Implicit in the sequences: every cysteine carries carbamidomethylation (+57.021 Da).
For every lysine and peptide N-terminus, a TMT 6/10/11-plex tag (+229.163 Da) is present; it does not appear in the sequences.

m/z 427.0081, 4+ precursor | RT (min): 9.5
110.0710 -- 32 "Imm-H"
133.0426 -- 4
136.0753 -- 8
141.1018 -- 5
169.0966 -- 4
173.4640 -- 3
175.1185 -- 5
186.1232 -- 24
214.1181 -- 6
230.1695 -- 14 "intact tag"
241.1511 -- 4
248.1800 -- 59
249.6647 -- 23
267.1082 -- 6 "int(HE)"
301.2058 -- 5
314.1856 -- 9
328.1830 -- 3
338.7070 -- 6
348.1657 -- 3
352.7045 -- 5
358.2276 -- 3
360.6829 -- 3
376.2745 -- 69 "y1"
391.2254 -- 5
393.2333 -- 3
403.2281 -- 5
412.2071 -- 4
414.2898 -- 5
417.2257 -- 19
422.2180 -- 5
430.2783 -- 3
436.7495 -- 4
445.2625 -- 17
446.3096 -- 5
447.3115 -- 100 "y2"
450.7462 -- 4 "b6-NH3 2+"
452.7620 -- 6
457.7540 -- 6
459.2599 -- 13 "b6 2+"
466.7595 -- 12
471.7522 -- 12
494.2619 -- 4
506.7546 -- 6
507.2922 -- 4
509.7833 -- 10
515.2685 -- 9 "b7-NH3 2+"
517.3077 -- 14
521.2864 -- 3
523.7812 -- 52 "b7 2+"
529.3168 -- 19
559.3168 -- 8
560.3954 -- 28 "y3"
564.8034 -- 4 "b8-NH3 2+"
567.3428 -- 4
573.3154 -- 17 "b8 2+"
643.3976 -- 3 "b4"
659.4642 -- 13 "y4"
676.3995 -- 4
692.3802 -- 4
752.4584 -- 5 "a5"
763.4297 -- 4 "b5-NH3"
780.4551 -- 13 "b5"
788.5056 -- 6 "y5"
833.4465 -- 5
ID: NVLSHHEVLAK 0.99
Precursor error: -3.2 ppm
Bond coverage: 7 of 10
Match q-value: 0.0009
Protein: serine--tRNA ligase (CTHT_0028030, G0S7G2)
Position in protein: 132-142
Taxon: Chaetomium thermophilum
Precursor neutral mass: 1704.003 Da
Order not shown by the fragments: N1-S4

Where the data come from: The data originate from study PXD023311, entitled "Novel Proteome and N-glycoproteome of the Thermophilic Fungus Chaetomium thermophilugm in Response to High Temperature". Species: Thermochaetoides thermophila. Sample conditions: strain: CGMCC 3.17990; material: mycelium; medium: CCM medium; time: 3 days growth; temperature: 30, 50 and 55 °C mixed in one TMT set; fraction: 11. Digestion protease: trypsin. Mass spectrometer Q Exactive Plus, fragmentation HCD.